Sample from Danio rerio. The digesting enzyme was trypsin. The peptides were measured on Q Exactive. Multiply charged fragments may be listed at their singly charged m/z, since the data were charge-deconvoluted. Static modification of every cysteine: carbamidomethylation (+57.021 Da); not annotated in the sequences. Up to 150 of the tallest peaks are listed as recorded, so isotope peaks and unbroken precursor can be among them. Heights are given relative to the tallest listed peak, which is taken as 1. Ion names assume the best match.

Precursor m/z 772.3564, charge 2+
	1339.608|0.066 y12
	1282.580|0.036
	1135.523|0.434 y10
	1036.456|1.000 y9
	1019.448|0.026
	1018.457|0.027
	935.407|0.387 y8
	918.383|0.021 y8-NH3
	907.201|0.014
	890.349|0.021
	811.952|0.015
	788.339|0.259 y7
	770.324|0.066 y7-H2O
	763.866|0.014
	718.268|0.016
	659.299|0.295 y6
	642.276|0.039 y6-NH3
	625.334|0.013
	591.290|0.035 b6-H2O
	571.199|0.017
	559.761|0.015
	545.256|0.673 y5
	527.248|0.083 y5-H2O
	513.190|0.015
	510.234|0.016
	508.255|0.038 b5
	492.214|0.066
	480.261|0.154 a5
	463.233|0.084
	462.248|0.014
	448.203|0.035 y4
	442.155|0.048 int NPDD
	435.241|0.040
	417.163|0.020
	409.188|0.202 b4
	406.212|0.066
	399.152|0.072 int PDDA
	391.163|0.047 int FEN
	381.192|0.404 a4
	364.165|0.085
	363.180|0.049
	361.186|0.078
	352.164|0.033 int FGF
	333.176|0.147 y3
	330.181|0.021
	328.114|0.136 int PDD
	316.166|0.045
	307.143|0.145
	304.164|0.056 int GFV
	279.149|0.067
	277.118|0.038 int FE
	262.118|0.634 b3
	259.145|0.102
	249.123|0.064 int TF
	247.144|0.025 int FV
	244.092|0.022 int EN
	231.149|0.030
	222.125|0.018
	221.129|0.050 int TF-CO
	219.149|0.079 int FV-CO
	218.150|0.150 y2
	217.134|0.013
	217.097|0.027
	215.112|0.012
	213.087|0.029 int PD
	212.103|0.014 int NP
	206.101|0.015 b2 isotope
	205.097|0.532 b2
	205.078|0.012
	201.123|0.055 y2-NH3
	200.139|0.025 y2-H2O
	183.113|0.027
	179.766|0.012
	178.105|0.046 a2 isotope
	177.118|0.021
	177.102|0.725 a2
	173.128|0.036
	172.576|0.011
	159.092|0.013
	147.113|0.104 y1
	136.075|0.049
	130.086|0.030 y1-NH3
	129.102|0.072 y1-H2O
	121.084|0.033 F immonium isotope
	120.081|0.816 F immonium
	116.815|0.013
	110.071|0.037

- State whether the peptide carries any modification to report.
  Modifications to report: none.

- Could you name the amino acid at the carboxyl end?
  Lysine, symbol K.

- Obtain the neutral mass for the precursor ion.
  The neutral mass is 1542.698 Da, from (m/z − 1.00728) × 2.

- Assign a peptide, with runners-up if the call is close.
  1) GFGFVTFENPDDAK (near certain)

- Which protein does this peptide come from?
  Cold-inducible RNA-binding protein A (cirbpa, Q566W6), residues 47 to 60.